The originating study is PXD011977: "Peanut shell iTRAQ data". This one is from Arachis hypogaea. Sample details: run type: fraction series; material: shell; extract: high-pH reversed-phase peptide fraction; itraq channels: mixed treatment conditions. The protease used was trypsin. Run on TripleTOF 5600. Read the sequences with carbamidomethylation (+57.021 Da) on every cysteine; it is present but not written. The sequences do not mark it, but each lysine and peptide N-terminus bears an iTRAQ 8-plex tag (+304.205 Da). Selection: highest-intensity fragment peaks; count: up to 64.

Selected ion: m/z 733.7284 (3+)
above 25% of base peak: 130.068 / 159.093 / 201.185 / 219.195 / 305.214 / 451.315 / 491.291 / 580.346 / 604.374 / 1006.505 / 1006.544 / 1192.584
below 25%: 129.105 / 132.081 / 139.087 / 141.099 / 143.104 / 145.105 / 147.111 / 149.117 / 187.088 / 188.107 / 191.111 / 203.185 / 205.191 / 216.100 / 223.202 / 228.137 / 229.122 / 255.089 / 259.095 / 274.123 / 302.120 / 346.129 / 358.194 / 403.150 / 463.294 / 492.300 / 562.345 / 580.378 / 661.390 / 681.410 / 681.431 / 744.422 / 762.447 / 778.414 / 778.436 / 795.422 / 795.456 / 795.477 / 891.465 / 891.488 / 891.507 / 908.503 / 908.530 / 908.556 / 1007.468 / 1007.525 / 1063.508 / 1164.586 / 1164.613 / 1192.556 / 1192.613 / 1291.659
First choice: WIGTEDWVLNTEK - 0.99
PTMs: only the fixed ones | Formula: C87[13C]14H155N23[15N]2O29 | Calculated mass: 2198.1833 Da | Backbone bonds with an ion: 11 of 12 | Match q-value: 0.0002 | Observed mass: 2198.163 Da | Residues the ladder does not order: T11-E12
Peak identities: immonium W (159.093); whole tag (305.214); y1+ (451.315); a1+ (463.294); b1+ (491.291); y2-H2O+ (562.345); b2+ (604.374); b3+ (661.390); y3+ (681.410); b4-H2O+ (744.422); b4+ (762.447); y4-NH3+ (778.436); y4+ (795.456); b5+ (891.488); y5-NH3+ (891.507); y5+ (908.530); b6+ (1006.505); b7+ (1192.584); b8+ (1291.659)